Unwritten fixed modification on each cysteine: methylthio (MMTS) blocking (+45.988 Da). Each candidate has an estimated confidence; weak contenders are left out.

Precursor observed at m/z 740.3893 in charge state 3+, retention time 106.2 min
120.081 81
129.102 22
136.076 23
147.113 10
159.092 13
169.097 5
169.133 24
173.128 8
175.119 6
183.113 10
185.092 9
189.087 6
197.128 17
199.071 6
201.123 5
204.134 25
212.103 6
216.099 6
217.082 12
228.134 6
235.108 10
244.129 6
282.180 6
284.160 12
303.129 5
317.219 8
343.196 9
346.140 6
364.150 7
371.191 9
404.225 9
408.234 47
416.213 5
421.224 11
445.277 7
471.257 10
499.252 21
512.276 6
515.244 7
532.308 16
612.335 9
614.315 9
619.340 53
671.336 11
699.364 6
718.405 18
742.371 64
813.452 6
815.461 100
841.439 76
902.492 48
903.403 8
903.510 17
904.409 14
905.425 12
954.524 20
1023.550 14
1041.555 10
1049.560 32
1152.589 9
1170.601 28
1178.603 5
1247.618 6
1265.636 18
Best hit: KDVGDVGAVLSEFSPVSSQIGK
Chance of being right: 0.99
Molecular formula: C97H159N25O34; Monoisotopic mass: 2218.1481 Da; Precursor error: -0.9 ppm; Protein match: Uncharacterized protein (AXG93_163s1270, A0A176VCA7); Observed mass: 2218.146 Da; Order not shown by the fragments: K1-D2, G4-D5
Identified fragments: {"Imm-F": 120.081, "y1-H2O": 129.102, "y1": 147.113, "int(PV-CO)": 169.133, "int(LS-CO)": 173.128, "int(LS-H2O)": 183.113, "int(SP)": 185.092, "int(SE-CO)": 189.087, "int(PV)": 197.128, "int(SE-H2O)": 199.071, "int(LS)": 201.123, "y2": 204.134, "int(SQ)": 216.099, "int(SE)": 217.082, "int(VGA)": 228.134, "int(FS)": 235.108, "b2": 244.129, "int(SPV)": 284.160, "int(SSQ)": 303.129, "y3": 317.219, "b3": 343.196, "int(SEF-H2O)": 346.140, "int(SEF)": 364.150, "int(VGDV)": 371.191, "y8^2": 408.234, "int(SSQI)": 416.213, "b9^2": 421.224, "y4": 445.277, "int(PVSSQ)": 499.252, "b11-H2O^2": 512.276, "b5": 515.244, "y5": 532.308, "int(PVSSQI)": 612.335, "b6": 614.315, "y6": 619.340, "b7": 671.336, "y7": 718.405, "b8": 742.371, "y8": 815.461, "b9": 841.439, "y9": 902.492, "b10": 954.524, "b11-H2O": 1023.550, "b11": 1041.555, "y10": 1049.560, "b12-H2O": 1152.589, "b12": 1170.601, "y11": 1178.603, "y12-H2O": 1247.618, "y12": 1265.636}

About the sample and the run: In terms of species, the sample is from Marchantia polymorpha. Enzymatic digestion was performed using trypsin. Spectra were acquired by HCD fragmentation; the instrument was Orbitrap Exploris 480.